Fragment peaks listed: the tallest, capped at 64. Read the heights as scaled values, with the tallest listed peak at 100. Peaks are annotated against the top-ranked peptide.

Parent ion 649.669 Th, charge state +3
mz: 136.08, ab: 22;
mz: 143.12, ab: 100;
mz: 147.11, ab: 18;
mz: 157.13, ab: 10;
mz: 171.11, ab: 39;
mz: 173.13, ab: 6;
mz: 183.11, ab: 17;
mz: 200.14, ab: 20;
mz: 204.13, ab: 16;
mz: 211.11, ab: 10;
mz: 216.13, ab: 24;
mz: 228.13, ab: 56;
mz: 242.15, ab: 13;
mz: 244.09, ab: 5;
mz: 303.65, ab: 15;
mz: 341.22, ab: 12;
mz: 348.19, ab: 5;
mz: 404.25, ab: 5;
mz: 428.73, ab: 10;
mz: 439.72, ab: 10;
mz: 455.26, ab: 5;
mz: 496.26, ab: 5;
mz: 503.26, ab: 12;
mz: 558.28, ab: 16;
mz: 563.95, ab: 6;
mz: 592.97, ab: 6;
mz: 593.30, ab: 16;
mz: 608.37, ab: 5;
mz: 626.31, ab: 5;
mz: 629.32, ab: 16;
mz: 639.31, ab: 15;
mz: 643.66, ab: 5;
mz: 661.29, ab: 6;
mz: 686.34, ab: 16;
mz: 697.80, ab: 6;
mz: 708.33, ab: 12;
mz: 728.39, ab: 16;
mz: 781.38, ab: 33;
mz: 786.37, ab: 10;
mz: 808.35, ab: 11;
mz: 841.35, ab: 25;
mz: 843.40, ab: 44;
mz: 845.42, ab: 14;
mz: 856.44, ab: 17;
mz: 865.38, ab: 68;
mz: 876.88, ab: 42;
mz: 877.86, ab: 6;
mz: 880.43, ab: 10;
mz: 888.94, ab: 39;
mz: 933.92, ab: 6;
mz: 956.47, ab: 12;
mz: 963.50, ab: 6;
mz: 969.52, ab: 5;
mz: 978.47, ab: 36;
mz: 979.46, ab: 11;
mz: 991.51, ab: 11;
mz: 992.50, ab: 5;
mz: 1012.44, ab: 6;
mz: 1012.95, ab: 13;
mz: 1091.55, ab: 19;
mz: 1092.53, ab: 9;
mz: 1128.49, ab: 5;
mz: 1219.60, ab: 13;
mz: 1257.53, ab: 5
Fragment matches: nothing assigned
Top hit: unknown

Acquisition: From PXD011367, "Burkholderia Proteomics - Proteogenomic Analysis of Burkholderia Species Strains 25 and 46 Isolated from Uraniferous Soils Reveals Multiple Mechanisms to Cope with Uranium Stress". Taxon: Burkholderia sp. H5.7(2011). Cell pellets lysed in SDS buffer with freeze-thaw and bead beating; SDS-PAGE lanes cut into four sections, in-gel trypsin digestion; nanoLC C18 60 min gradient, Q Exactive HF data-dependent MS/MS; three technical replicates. Conditions of this sample: strain: SRS-46; genome: SAMN08567954; material: cells; treatment: uranyl nitrate; dose: 1000 µM uranium; time: 1 day; medium: 4 M medium with 0.04% yeast extract. The proteins were cleaved with trypsin.